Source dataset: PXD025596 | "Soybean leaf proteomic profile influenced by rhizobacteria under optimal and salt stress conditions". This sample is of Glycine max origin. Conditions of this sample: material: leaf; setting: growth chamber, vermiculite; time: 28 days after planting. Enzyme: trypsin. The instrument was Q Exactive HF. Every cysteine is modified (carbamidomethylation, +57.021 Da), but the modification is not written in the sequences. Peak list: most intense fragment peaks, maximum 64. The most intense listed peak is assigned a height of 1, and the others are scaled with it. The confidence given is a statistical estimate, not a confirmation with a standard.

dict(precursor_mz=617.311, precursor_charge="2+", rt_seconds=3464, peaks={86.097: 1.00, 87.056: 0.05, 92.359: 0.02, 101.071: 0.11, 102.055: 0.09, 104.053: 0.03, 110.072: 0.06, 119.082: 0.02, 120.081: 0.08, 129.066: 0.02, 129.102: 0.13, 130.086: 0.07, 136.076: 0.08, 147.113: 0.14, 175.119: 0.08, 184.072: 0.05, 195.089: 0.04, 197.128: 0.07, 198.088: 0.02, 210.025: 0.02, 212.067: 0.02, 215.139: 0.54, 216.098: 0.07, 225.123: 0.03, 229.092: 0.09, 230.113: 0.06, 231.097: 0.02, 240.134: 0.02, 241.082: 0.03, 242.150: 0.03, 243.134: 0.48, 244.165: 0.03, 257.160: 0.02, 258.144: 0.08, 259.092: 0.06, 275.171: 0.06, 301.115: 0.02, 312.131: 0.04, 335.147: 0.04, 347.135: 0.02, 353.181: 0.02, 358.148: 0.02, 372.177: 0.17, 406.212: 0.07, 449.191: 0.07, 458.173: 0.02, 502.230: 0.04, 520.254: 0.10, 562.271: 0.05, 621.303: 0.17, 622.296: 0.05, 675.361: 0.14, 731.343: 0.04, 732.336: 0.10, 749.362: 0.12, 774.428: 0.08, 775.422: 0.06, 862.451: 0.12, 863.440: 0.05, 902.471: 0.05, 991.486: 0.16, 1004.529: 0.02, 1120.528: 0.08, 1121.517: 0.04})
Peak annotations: imm L/I (86.097), imm N (87.056), imm Q (101.071), imm E (102.055), imm M (104.053), y1-H2O (129.102), y1-NH3 (130.086), y1 (147.113), internal-TN-H2O (198.088), a2 (215.139), internal-TN (216.098), b2-H2O (225.123), internal-QT (230.113), internal-EE-CO (231.097), internal-EE-H2O (241.082), internal-LQ (242.150), b2 (243.134), y2-H2O (257.160), y2-NH3 (258.144), internal-EE (259.092), y2 (275.171), internal-TNM (347.135), b3 (372.177), y3 (406.212), y4 (520.254), y5 (621.303), y6-H2O (731.343), y6-NH3 (732.336), y6 (749.362), y7 (862.451), y8 (991.486), y9 (1120.528)
Peptide: IEELQTNMQK, 0.99